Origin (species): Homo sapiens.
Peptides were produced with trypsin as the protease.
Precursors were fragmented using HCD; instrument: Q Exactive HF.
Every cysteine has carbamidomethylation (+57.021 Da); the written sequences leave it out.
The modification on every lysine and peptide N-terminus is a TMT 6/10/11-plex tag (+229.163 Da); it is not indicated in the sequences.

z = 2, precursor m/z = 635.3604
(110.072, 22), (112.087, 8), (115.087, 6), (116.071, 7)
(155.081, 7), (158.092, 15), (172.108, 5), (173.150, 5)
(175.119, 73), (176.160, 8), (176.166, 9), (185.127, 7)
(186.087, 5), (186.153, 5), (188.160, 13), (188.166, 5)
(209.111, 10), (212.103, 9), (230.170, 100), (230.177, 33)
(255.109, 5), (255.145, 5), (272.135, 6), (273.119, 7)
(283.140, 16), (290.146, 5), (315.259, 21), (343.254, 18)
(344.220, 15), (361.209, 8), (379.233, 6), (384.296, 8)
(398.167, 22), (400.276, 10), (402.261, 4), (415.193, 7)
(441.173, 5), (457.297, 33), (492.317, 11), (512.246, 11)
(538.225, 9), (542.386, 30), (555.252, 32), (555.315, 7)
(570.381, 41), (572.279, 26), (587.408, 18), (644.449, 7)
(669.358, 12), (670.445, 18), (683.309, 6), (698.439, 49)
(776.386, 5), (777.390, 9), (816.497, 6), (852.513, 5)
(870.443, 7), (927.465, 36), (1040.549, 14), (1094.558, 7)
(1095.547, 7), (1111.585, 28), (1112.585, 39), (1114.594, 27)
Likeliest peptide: LGGLQPGQDR
Posterior probability: 0.99
Alternative assignments: none
Theoretical neutral mass: 1268.7040 Da | Precursor mass error: +1.8 ppm | Share of listed intensity explained: 57% | Bond coverage: 8 of 9 | Protein: Epidermal growth factor receptor kinase substrate 8-like protein 3 (EPS8L3, Q8TE67) | Protein's organism: Homo sapiens | Observed mass: 1268.706 Da
What each peak is:
(110.072, 22) [n/a], (112.087, 8) [Imm-R-NH3], (115.087, 6) [n/a], (116.071, 7) [n/a]
(155.081, 7) [n/a], (158.092, 15) [y(1)-NH3+], (172.108, 5) [n/a], (173.150, 5) [n/a]
(175.119, 73) [y(1)+], (176.160, 8) [n/a], (176.166, 9) [n/a], (185.127, 7) [n/a]
(186.087, 5) [n/a], (186.153, 5) [n/a], (188.160, 13) [n/a], (188.166, 5) [n/a]
(209.111, 10) [n/a], (212.103, 9) [n/a], (230.170, 100) [whole tag], (230.177, 33) [n/a]
(255.109, 5) [n/a], (255.145, 5) [n/a], (272.135, 6) [y(2)-H2O+], (273.119, 7) [y(2)-NH3+]
(283.140, 16) [int. QPG], (290.146, 5) [y(2)+], (315.259, 21) [a(1)+], (343.254, 18) [b(1)+]
(344.220, 15) [n/a], (361.209, 8) [n/a], (379.233, 6) [n/a], (384.296, 8) [n/a]
(398.167, 22) [int. PGQD], (400.276, 10) [b(2)+], (402.261, 4) [n/a], (415.193, 7) [n/a]
(441.173, 5) [n/a], (457.297, 33) [b(3)+], (492.317, 11) [n/a], (512.246, 11) [n/a]
(538.225, 9) [n/a], (542.386, 30) [a(4)+], (555.252, 32) [y(5)-NH3+], (555.315, 7) [n/a]
(570.381, 41) [b(4)+], (572.279, 26) [y(5)+], (587.408, 18) [n/a], (644.449, 7) [n/a]
(669.358, 12) [n/a], (670.445, 18) [a(5)+], (683.309, 6) [y(6)-NH3+], (698.439, 49) [b(5)+]
(776.386, 5) [n/a], (777.390, 9) [n/a], (816.497, 6) [n/a], (852.513, 5) [b(7)+]
(870.443, 7) [y(8)+], (927.465, 36) [y(9)+], (1040.549, 14) [n/a], (1094.558, 7) [n/a]
(1095.547, 7) [n/a], (1111.585, 28) [n/a], (1112.585, 39) [n/a], (1114.594, 27) [n/a]